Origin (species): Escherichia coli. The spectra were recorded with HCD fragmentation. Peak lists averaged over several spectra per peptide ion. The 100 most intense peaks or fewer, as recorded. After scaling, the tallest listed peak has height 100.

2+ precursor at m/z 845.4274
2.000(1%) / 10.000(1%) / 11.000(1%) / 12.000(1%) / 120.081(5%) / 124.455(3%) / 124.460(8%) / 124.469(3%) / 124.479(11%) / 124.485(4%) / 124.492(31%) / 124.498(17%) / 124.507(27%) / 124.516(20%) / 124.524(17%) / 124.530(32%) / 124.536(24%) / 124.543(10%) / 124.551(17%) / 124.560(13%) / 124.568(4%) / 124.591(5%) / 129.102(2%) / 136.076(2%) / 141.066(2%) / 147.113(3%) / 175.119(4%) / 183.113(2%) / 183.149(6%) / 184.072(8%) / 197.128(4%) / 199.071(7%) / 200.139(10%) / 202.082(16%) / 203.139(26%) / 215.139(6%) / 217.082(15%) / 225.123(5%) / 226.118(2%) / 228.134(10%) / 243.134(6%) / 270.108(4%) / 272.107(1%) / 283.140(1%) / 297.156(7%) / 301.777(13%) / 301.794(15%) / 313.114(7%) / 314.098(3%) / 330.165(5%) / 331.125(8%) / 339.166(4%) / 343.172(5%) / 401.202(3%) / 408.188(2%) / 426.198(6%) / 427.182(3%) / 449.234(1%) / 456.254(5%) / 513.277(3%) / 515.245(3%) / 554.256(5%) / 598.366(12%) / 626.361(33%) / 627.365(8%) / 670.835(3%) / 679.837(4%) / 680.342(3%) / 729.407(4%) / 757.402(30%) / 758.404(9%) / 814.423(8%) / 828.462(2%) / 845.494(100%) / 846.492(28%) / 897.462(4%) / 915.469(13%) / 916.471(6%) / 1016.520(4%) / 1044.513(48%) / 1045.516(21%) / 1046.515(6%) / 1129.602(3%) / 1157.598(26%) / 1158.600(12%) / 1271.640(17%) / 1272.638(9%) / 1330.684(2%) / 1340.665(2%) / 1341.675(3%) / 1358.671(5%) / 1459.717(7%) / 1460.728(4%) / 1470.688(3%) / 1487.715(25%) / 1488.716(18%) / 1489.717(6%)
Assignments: 203.139 y2, 343.172 b3, 456.254 b4, 513.277 b5, 626.361 b6, 757.402 b7, 814.423 b8, 915.469 b9, 1044.513 b10, 1157.598 b11, 1271.640 b12, 1358.671 b13, 679.837 b13++, 1487.715 b14, 401.202 y4-H2O, 515.245 y5-H2O, 897.462 b9-H2O, 449.234 b9-H2O++, 1340.665 b13-H2O, 670.835 b13-H2O++, 1470.688 b14-NH3, 598.366 a6, 729.407 a7, 1016.520 a10, 1129.602 a11, 1330.684 a13, 1459.717 a14, 313.114 int. NSE-H2O, 330.165 int. SEL, 331.125 int. NSE, 627.365 b6 isotope, 680.342 b13++ isotope, 758.404 b7 isotope, 916.471 b9 isotope, 1045.516 b10 isotope, 1046.515 b10 2nd isotope, 1158.600 b11 isotope, 1272.638 b12 isotope, 1341.675 b13-H2O isotope, 1460.728 a14 isotope, 1488.716 b14 isotope, 1489.717 b14 2nd isotope
Likeliest peptide: RGELGIMGTELNSELA
Match probability: 99%
Explained intensity: 43%; Protein match: Periplasmic serine endoprotease DegP (degP, P0C0V0); Location: 288-303; Organism: Escherichia coli; Residues the ladder does not order: R1-E3, L15-A16